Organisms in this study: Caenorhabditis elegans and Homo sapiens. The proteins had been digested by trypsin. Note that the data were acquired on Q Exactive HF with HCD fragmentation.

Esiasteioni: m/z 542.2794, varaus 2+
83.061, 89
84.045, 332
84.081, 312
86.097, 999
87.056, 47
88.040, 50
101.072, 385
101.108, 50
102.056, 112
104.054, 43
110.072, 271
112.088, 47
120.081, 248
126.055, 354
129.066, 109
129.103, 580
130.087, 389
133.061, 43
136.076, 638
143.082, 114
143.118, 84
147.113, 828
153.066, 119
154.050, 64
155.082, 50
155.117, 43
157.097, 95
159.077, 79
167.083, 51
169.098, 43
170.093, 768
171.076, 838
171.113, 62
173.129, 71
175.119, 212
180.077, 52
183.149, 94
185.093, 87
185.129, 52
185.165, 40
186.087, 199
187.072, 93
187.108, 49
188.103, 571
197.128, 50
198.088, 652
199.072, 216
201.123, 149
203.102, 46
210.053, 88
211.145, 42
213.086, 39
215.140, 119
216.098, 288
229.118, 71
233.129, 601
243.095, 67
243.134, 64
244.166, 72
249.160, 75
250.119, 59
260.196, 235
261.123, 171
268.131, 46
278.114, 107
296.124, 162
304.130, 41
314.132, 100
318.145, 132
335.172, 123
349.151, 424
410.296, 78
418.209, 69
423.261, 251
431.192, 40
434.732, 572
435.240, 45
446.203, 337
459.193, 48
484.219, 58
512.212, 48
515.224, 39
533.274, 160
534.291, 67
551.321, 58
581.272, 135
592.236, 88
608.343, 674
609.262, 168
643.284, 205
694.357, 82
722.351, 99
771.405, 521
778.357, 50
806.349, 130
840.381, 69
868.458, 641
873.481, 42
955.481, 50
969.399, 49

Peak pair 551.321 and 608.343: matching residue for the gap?
The step is 57.022; glycine (G) has residue mass 57.021 and matches it.

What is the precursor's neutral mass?
First m/z − 1.00728, then × 2: 1082.544 Da.

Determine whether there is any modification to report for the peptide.
None.

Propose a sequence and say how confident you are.
#1 QSPYGQYLK (0.99)

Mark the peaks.
86.097: Imm-L/I, 147.113: y1, 608.343: y5, 198.088: b2-H2O, 868.458: y7, 136.076: Imm-Y, 233.129: PY-CO internal, 129.103: y1-H2O, 434.732: y7++, 188.103: a2, 771.405: y6, 349.151: YGQ internal, 130.087: y1-NH3, 101.072: a1, 446.203: PYGQ internal, 84.045: Imm-Q-NH3, 84.081: Imm-K-NH3, 216.098: b2, 423.261: y3, 260.196: y2, 199.072: b2-NH3, 643.284: b6-H2O, 186.087: GQ internal, 261.123: PY internal, 296.124: b3-NH3, 533.274: p-H2O++, 318.145: PYG internal, 806.349: b7-H2O, 722.351: PYGQYL internal, 157.097: SP-CO internal, 185.093: SP internal, 534.291: y4-NH3, 551.321: y4, 167.083: SP-H2O internal, 101.108: Imm-K, 955.481: y8, 512.212: YGQY internal, 515.224: b5-H2O